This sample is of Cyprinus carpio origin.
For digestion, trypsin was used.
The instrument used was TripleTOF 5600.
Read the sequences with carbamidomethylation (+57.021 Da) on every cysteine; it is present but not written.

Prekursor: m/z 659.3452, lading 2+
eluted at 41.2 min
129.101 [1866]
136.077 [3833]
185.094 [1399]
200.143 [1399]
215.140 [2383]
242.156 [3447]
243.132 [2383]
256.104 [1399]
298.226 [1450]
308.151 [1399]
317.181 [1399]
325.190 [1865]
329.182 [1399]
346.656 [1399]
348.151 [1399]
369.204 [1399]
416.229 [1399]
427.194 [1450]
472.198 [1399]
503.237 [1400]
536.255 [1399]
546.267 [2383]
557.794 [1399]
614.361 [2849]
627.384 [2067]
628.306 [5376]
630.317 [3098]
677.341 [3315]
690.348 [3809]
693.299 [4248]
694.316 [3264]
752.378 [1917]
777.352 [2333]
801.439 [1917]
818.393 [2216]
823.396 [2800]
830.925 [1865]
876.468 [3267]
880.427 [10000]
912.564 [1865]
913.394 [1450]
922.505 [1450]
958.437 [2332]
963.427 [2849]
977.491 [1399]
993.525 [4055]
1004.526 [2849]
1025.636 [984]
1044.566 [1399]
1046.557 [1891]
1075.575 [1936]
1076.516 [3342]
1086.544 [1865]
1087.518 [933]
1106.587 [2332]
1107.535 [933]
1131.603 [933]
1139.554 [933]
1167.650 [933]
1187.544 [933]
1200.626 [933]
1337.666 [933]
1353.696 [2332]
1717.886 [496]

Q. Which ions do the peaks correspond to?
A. y(7) = 752.378 | y(8) = 823.396 | y(9) = 880.427 | y(10) = 993.525 | y(11) = 1106.587 | b(3) = 325.190 | b(11) = 1086.544

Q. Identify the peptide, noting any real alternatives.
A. NPLLGASNTAFGR
Assignment confidence: very high, 99%